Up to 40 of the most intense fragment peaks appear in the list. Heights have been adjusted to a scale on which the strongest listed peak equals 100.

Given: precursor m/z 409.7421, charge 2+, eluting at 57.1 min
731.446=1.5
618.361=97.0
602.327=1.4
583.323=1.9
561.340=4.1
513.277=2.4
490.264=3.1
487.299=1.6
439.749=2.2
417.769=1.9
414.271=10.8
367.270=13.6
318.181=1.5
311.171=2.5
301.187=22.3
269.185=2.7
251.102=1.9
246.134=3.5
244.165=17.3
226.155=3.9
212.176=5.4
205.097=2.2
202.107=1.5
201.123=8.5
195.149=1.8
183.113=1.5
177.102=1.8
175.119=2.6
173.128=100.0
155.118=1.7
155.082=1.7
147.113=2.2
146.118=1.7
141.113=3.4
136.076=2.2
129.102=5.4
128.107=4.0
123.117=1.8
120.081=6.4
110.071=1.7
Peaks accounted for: 147.11 y1 +K, 244.17 y2 +P, 301.19 y3 +G, 414.27 y4 +L, 561.34 y5 +F, 618.36 y6 +G, 731.45 y7 +L, 201.12 b2 +SL, 129.10 y1-H2O, 226.16 y2-H2O, 183.11 b2-H2O, 173.13 a2, 155.08 GP internal, 177.10 GF-CO internal, 205.10 GF internal, 318.18 LGF internal, 120.08 F immonium
Suggested sequence: SLGFLGPK, probability 99%
Molecular formula: C39H63N9O10; Error: -0.2 ppm; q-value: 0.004; Source protein: Centrosome-associated protein ALMS1 (ALMS1, Q8TCU4); Organism: Homo sapiens; Residues whose order the peaks leave open: none

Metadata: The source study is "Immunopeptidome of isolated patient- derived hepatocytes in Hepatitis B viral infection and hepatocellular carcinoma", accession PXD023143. The sample was taken from Homo sapiens. The sample: extract: HLA-I bound peptides (immunoprecipitation). The peptides were measured without protease digestion. Data were collected with HCD fragmentation on Orbitrap Fusion Lumos.